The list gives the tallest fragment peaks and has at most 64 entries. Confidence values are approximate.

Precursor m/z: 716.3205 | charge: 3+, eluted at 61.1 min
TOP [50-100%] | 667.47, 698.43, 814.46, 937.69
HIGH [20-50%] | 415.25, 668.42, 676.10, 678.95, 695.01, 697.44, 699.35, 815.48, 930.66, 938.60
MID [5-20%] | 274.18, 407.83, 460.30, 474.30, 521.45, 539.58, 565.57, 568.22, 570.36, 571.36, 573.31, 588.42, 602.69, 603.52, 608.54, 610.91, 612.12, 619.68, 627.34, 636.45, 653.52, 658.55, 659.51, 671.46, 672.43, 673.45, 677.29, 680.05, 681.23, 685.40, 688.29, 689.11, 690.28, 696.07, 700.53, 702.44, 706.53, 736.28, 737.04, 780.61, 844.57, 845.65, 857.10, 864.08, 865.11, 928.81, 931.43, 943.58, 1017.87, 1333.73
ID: LC(+57.02)M(+15.99)VRPC(+71.04)EQEPEQPTDK, 75%
Measured neutral mass: 2145.940 Da
Assigned peaks:
814.46: y7+
667.47: b10++
937.69: y15++
678.95: y16+++ or y11-H2O++
815.48: y7+ isotope
407.83: y7++
460.30: y4+
602.69: b9++
658.55: b10-H2O++ or b5-H2O+
844.57: b13++
1017.87: y16++
864.08: y14++
943.58: b15++ or y8+
588.42: y5+
474.30: b7++
1333.73: b10+
736.28: y12++
688.29: y11++
274.18: b2+
780.61: b12++

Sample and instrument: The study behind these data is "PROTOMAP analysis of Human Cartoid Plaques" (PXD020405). This sample is of Homo sapiens origin. The study compares the proteome of ruptured (ulcerated) regions of human carotid atherosclerotic plaques with stable plaque tissue from the same specimens, using the PROTOMAP approach. Experimental condition: material: carotid atherosclerotic plaque tissue; clinical group: carotid atherosclerosis; method: SDS-PAGE in-gel tryptic digest, label-free LC-MS/MS; fraction: gel band 11. Proteolysis was carried out with trypsin. Ions fragmented via CID. Fragment m/z values are accurate only to about 0.5.